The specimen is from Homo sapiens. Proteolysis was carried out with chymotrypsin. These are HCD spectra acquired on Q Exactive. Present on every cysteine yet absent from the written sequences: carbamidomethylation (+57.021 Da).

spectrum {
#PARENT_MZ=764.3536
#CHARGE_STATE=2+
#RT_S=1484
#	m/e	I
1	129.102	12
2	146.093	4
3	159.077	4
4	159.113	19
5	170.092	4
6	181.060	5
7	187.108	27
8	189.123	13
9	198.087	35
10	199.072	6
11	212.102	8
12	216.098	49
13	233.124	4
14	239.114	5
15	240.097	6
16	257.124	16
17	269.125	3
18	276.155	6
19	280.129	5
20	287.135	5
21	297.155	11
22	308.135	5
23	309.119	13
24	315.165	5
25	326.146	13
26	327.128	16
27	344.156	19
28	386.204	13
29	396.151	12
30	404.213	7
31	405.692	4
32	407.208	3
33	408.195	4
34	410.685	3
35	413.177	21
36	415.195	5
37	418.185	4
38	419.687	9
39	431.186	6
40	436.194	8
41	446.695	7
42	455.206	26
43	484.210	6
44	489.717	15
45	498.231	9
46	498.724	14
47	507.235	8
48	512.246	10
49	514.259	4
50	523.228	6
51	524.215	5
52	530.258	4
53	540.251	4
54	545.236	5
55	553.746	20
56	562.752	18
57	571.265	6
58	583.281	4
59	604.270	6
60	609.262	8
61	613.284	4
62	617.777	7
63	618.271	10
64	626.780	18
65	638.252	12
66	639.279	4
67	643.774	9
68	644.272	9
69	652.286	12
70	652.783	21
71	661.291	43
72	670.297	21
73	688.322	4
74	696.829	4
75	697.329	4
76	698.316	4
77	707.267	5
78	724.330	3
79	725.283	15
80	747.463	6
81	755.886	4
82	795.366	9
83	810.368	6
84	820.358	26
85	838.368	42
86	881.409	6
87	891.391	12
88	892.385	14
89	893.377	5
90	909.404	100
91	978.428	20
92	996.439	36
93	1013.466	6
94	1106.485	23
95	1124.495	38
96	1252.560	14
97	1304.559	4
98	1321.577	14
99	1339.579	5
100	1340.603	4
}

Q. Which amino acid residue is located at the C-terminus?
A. Alanine, A.

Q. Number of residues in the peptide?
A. 15 residues.

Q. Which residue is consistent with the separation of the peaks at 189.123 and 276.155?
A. Observed 87.032, residue mass 87.032, matched to serine (S).

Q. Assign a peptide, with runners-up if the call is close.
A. NPSHSDSLASQQSVA, probability 99%

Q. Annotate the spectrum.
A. y2 at 189.123 | y3 at 276.155 | y4 at 404.213 | b2 at 212.102 | b4 at 436.194 | b5 at 523.228 | b6 at 638.252 | b7 at 725.283 | b8 at 838.368 | b8²⁺ at 419.687 | b9 at 909.404 | b9²⁺ at 455.206 | b10 at 996.439 | b10²⁺ at 498.724 | b11 at 1124.495 | b11²⁺ at 562.752 | b12 at 1252.560 | b12²⁺ at 626.780 | b13 at 1339.579 | b13²⁺ at 670.297 | y4-H2O at 386.204 | y5-H2O at 514.259 | b4-H2O at 418.185 | b7-H2O at 707.267 | b8-H2O at 820.358 | b8-H2O²⁺ at 410.685 | b9-H2O at 891.391 | b9-NH3 at 892.385 | b9-NH3²⁺ at 446.695 | b10-H2O at 978.428 | b10-H2O²⁺ at 489.717 | b11-H2O at 1106.485 | b11-H2O²⁺ at 553.746 | b12-H2O²⁺ at 617.777 | b12-NH3²⁺ at 618.271 | b13-H2O at 1321.577 | b13-H2O²⁺ at 661.291 | a8 at 810.368 | a9 at 881.409 | internal AS at 159.077 | internal SV-CO at 159.113 | internal SV at 187.108 | internal SQ-H2O at 198.087 | internal SQ at 216.098 | internal QQ at 257.124 | internal ASQ-H2O at 269.125 | internal ASQ at 287.135 | internal QSV-H2O at 297.155 | internal QSV at 315.165 | internal SQQ-H2O at 326.146 | internal SQQ at 344.156 | internal ASQQ at 415.195 | internal SQQS at 431.186

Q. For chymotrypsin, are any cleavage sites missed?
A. Cleavage was missed after L8, for a total of 1.

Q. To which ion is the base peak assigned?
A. m/z: 909.404 | Ion: b9 | Description: the first 9 residues (NPSHSDSLA), charge 1+

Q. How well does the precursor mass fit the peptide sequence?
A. Error in ppm: -2.3 (calculated m/z 764.3553).